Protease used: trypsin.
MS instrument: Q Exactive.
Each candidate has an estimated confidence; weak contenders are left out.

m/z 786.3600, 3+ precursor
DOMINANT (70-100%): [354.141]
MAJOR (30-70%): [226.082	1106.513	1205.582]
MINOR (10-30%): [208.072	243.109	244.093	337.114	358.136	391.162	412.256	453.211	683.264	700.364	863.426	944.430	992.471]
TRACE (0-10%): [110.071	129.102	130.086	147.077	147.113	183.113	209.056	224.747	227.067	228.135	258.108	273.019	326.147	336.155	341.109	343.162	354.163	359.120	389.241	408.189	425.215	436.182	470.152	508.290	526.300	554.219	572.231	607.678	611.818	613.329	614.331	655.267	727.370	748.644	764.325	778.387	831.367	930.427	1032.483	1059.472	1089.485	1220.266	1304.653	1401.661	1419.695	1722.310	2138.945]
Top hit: (pyro)-QNQVQDNENVVNEYSSHLEK (near certain)
Mods: cyclisation to pyroglutamate on the N-terminus; Formula: C98H149N29O39; Theoretical neutral mass: 2356.0567 Da; Bonds covered: 13 of 19; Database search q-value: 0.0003; Order taken from the database: Q1-N2, Q5-N9, L18-E19
Assignments: immonium H at 110.071, y1-H2O+ at 129.102, y1-NH3+ at 130.086, y1+ at 147.113, b2-H2O+ at 208.072, b2-NH3+ at 209.056, b2+ at 226.082, internal QV at 228.135, internal NQ at 243.109, internal QD at 244.093, a3+ at 326.147, b3-NH3+ at 337.114, internal DNE-H2O at 341.109, internal VQD at 343.162, b3+ at 354.141, internal QDN at 358.136, internal DNE at 359.120, y3+ at 389.241, a4+ at 425.215, b4-NH3+ at 436.182, b4+ at 453.211, y4-H2O+ at 508.290, y4+ at 526.300, y5+ at 613.329, y6+ at 700.364, y7+ at 863.426, y16-NH3++ at 944.430, y8+ at 992.471, y9-NH3+ at 1089.485, y9+ at 1106.513, y10+ at 1205.582, y11+ at 1304.653, y12-NH3+ at 1401.661